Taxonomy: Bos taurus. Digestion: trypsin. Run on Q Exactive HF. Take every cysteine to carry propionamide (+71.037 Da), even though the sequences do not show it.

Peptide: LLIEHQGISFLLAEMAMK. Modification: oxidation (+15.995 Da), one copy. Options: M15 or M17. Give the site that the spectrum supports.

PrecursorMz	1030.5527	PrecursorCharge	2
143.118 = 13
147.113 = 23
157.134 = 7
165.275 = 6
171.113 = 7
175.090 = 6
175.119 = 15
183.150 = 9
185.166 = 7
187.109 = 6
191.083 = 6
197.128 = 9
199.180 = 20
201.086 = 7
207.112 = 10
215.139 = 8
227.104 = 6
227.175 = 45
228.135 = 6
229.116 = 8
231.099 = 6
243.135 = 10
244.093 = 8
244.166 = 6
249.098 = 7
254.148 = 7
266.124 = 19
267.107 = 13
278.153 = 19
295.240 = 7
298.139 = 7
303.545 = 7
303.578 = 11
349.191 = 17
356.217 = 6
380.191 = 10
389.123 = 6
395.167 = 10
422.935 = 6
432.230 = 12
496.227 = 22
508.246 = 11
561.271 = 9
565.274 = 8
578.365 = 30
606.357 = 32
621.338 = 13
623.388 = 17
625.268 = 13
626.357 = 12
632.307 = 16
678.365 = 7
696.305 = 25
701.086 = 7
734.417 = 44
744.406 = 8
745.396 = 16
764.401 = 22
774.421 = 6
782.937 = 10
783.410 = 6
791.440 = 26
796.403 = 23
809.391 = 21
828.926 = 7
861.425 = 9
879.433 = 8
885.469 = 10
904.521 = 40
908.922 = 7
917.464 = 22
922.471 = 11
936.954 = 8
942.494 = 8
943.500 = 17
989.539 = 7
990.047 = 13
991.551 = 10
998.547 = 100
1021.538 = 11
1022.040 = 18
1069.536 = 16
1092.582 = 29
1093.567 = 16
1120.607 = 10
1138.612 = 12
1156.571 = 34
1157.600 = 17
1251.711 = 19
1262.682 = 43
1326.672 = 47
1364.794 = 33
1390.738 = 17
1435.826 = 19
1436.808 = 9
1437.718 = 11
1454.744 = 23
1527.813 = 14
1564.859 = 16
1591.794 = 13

M15 bears the modification, and the peptide is LLIEHQGISFLLAEM(+15.99)AMK. A fit to y2 at 278.153 and y3 at 349.191 is obtained with M15 and not with M17.

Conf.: high, 98%
Assigned peaks: p-CH4SO++ = 998.547, y12 = 1326.672, b2 = 227.175, b6 = 734.417, y12-CH4SO = 1262.682, b8 = 904.521, y10 = 1156.571, b12 = 1364.794, b5 = 606.357, a5 = 578.365, b7 = 791.440, y6 = 696.305, y13 = 1454.744, y1 = 147.113, y14++ = 796.403, y14-CH4SO++ = 764.401, y4 = 496.227, y16++ = 917.464, y7 = 809.391, a2 = 199.180, b11 = 1251.711, y2 = 278.153, internal-HQ = 266.124, b13 = 1435.826, p-NH3++ = 1022.040, y13-CH4SO = 1390.738, y3 = 349.191, y9 = 1069.536, y6-CH4SO = 632.307, b14 = 1564.859, y5 = 625.268, y14 = 1591.794, internal-GI-CO = 143.118, internal-EH = 267.107, b10 = 1138.612, b11++ = 626.357, y4-CH4SO = 432.230, y13-NH3 = 1437.718, p-H2O++ = 1021.538, y8 = 922.471, b14++ = 782.937, internal-EHQ = 395.167, internal-IE = 243.135, y16-CH4SO++ = 885.469, b9 = 991.551, internal-IEH = 380.191, b10-H2O = 1120.607, y5-CH4SO = 561.271, internal-IE-CO = 215.139, internal-AE = 201.086, internal-EH-H2O = 249.098, internal-GI = 171.113, internal-LIE = 356.217, b7-NH3 = 774.421